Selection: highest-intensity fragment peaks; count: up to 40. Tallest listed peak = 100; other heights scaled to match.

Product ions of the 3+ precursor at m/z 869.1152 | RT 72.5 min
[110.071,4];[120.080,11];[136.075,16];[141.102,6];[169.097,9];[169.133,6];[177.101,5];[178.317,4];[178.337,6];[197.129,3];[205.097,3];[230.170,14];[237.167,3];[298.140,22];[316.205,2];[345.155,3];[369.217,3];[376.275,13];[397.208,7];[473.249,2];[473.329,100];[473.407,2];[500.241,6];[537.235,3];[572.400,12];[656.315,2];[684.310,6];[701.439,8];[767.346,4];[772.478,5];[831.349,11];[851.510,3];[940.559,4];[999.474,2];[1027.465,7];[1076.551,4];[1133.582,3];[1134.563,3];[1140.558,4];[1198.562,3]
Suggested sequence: LNDGHFM[Oxidation]PVLGFGTYAPAEVPK[TMT6plex]
Certainty: firm
Alternative assignments: nothing close
Modified residues: oxidation on M7 and a TMT 6/10/11-plex tag on K22
Precursor mass error: -0.4 ppm
Intensity explained: 89%
Cleavages seen: 11 of 21
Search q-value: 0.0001
Neutral mass: 2604.324 Da
Residues the ladder does not order: L1-H5, P8-V9, G11-Y15, A16-P17
Matched peaks:
mz,ion
110.071,imm(H)
120.080,imm(F)
136.075,imm(Y)
141.102,int. AP-CO
169.097,int. AP
169.133,int. PV-CO
177.101,int. GF-CO
197.129,int. PV
205.097,int. GF
230.170,cleaved tag
237.167,y2++
298.140,int. PAE
376.275,y1
397.208,int. PAEV
473.329,y2
537.235,b5
572.400,y3
656.315,a6
684.310,b6
701.439,y4
767.346,b7-CH4SO
772.478,y5
831.349,b7
851.510,y6-H2O
940.559,y7
999.474,a9
1027.465,b9
1076.551,b10-CH4SO
1140.558,b10

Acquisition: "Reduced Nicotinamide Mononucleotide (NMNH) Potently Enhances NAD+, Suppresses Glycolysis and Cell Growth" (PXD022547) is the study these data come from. This sample is of Homo sapiens origin. The sample: material: cultured cells. Protease: trypsin. The spectra come from Orbitrap Fusion Lumos, and fragmentation was by HCD.